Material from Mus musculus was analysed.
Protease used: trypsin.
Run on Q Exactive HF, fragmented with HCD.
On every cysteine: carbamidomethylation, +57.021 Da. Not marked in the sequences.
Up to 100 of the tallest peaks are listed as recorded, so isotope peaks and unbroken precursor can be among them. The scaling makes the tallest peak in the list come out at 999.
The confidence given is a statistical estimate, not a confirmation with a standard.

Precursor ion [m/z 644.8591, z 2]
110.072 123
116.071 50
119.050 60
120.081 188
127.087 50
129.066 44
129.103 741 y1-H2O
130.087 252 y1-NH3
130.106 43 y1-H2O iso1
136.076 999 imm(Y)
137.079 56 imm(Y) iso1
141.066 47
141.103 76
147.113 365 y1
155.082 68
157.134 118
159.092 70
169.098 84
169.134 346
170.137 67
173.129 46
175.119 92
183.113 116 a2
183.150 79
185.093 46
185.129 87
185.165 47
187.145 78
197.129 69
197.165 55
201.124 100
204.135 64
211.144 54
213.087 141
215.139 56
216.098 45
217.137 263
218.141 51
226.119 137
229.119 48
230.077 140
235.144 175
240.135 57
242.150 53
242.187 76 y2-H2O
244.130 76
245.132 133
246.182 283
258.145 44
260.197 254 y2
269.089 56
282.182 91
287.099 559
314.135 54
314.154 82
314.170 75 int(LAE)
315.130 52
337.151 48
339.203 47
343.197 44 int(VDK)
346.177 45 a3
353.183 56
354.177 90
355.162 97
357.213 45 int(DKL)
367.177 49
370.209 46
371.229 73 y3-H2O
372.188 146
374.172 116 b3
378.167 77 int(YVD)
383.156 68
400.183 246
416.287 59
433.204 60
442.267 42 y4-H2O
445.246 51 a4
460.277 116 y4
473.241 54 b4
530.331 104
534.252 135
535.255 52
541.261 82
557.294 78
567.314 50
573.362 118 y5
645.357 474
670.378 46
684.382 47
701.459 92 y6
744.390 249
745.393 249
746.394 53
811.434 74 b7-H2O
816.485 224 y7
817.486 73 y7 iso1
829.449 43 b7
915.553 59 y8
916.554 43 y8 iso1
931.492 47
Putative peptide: (-17.03)-QVYVDKLAELK
Estimated probability: 90%
Mods: cyclisation to pyroglutamate on the N-terminus | Molecular formula: C60H97N13O18 | Cleavages seen: 7 of 10 | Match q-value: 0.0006 | Protein: Heat shock 70 kDa protein 4 (Hspa4, Q61316) | Stretches of unproven order: Q1-Y3, A8-E9